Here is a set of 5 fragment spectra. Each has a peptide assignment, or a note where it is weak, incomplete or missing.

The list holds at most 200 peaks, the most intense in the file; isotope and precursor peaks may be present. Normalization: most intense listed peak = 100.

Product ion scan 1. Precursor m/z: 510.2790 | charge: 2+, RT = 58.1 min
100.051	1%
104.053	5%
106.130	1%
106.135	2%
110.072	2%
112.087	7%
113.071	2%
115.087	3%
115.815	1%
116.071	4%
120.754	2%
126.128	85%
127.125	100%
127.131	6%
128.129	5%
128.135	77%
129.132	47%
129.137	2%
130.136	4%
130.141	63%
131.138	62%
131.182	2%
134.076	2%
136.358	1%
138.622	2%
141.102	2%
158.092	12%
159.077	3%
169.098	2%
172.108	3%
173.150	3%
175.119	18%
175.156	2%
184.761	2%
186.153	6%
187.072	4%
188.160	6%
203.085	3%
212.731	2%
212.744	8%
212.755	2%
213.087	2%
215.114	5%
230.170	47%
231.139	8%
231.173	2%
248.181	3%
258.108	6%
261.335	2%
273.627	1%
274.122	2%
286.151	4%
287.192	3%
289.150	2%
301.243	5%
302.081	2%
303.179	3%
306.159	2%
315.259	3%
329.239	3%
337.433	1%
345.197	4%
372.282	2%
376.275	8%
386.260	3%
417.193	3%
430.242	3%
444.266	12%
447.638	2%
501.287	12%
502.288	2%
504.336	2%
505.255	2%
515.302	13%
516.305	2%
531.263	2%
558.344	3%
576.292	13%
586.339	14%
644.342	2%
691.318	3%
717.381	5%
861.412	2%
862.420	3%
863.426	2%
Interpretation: (tmt)-VDAAMAGR
Estimated confidence: firm
Protein match: Vitronectin (VTN, P04004)
Peak assignments:
104.053 → immonium M
112.087 → immonium R-NH3
126.128 → tag reporter
127.125 → tag reporter
127.131 → tag reporter
128.129 → tag reporter
128.135 → tag reporter
129.132 → tag reporter
129.137 → tag reporter
130.136 → tag reporter
130.141 → tag reporter
131.138 → tag reporter
158.092 → y1-NH3
175.119 → y1
215.114 → y2-NH3
230.170 → cleaved tag
231.173 → cleaved tag 13C
258.108 → int DAA
274.122 → int AAM
286.151 → y3-NH3
301.243 → a1
303.179 → y3
329.239 → b1
417.193 → y4-NH3
444.266 → b2
505.255 → y5
515.302 → b3
516.305 → b3 13C
558.344 → a4
576.292 → y6
586.339 → b4
691.318 → y7
717.381 → b5

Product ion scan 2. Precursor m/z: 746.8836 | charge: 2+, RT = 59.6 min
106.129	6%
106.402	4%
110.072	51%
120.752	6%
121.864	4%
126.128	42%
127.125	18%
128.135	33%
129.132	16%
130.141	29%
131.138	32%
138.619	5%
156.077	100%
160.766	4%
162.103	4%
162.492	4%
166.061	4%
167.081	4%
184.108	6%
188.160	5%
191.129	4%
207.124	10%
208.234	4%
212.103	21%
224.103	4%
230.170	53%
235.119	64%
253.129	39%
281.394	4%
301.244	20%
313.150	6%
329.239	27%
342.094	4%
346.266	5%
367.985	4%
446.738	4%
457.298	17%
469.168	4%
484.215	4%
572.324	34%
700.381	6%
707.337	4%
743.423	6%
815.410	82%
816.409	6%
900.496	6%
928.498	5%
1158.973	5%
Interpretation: (tmt)-VQDQDLPNTPH
Estimated confidence: firm
Protein match: Desmocollin-1 (DSC1, Q08554)
Peak assignments:
110.072 → immonium H
126.128 → tag reporter
127.125 → tag reporter
128.135 → tag reporter
129.132 → tag reporter
130.141 → tag reporter
131.138 → tag reporter
156.077 → y1
184.108 → int PN-CO
212.103 → int PN
230.170 → cleaved tag
235.119 → y2-H2O
253.129 → y2
301.244 → a1
313.150 → int PNT
329.239 → b1
457.298 → b2
572.324 → b3
700.381 → b4
815.410 → b5
816.409 → b5 13C
900.496 → a6
928.498 → b6

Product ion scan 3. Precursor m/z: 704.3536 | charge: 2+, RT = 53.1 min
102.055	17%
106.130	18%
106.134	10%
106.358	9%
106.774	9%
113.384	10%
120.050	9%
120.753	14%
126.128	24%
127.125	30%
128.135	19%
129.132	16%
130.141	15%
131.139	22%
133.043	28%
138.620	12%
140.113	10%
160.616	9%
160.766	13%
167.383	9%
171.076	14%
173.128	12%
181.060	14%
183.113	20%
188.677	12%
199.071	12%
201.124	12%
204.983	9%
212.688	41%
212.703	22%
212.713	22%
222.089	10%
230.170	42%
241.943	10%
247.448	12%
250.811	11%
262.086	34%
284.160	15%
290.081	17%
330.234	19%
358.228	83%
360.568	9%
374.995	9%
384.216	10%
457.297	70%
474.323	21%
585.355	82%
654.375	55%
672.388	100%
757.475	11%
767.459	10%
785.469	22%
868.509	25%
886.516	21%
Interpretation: (tmt)-QVQSLTC(cam)EVD
Estimated confidence: firm
Protein match: Vimentin (VIM, P08670)
Peak assignments:
102.055 → immonium E
126.128 → tag reporter
127.125 → tag reporter
128.135 → tag reporter
129.132 → tag reporter
130.141 → tag reporter
131.139 → tag reporter
133.043 → immonium C(cam)
173.128 → int SL-CO
183.113 → int SL-H2O
201.124 → int SL
230.170 → cleaved tag
262.086 → int TC(cam)
290.081 → int C(cam)E
330.234 → a1
358.228 → b1
457.297 → b2
585.355 → b3
654.375 → b4-H2O
672.388 → b4
757.475 → a5
767.459 → b5-H2O
785.469 → b5
868.509 → b6-H2O
886.516 → b6

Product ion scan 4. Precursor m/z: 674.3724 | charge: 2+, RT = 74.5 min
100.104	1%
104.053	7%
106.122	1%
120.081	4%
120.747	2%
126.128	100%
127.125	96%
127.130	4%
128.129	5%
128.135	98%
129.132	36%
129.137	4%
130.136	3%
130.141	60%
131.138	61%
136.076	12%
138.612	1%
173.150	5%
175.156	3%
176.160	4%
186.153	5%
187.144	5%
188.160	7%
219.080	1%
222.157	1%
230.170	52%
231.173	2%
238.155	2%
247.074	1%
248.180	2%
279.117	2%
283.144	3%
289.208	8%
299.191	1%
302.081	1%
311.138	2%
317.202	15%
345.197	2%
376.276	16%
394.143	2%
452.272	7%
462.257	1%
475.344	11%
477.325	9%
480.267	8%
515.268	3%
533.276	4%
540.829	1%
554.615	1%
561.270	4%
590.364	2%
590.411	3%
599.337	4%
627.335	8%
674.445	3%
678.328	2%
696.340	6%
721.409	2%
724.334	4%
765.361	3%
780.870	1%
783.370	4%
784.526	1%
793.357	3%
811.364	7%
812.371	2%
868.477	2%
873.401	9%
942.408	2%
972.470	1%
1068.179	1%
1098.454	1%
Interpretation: (tmt)-SYFMDVK(tmt)
Estimated confidence: firm
Peak assignments:
104.053 → immonium M
120.081 → immonium F
126.128 → tag reporter
127.125 → tag reporter
127.130 → tag reporter
128.129 → tag reporter
128.135 → tag reporter
129.132 → tag reporter
129.137 → tag reporter
130.136 → tag reporter
130.141 → tag reporter
131.138 → tag reporter
136.076 → immonium Y
219.080 → int MD-CO
230.170 → cleaved tag
231.173 → cleaved tag 13C
247.074 → int MD
279.117 → int FM
283.144 → int YF-CO
289.208 → a1
311.138 → int YF
317.202 → b1
376.276 → y1
394.143 → int FMD
452.272 → a2
462.257 → b2-H2O
475.344 → y2
480.267 → b2
599.337 → a3
627.335 → b3
721.409 → y4
868.477 → y5
873.401 → b5
972.470 → b6

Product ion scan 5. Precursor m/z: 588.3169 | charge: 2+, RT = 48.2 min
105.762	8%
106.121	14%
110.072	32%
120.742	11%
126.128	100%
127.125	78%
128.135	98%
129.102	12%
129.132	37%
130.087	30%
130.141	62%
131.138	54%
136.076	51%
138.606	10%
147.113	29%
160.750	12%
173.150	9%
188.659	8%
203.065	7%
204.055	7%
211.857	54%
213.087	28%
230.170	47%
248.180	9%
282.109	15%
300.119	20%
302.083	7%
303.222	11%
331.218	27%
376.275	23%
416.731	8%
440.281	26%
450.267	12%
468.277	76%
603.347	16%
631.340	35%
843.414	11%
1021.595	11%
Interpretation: not identified

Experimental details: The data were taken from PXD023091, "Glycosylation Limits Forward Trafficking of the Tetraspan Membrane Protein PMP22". The sample material stems from Homo sapiens. HEK293 cells transfected with myc-PMP22 variants; anti-myc co-IP from CHAPS lysates, chloroform/methanol precipitation, trypsin digestion, TMT 6-plex labelling; MudPIT LC-MS/MS on Q Exactive HF or Exploris 480, DDA HCD. The sample: strain: HEK293; material: cell lysate; treatment: anti-myc co-immunoprecipitation (PMP22 bait); extract: anti-myc immunoprecipitate; method: TMT 6-plex, MudPIT LC-MS/MS. Proteins were subjected to digestion with trypsin. The experiment used HCD for fragmentation.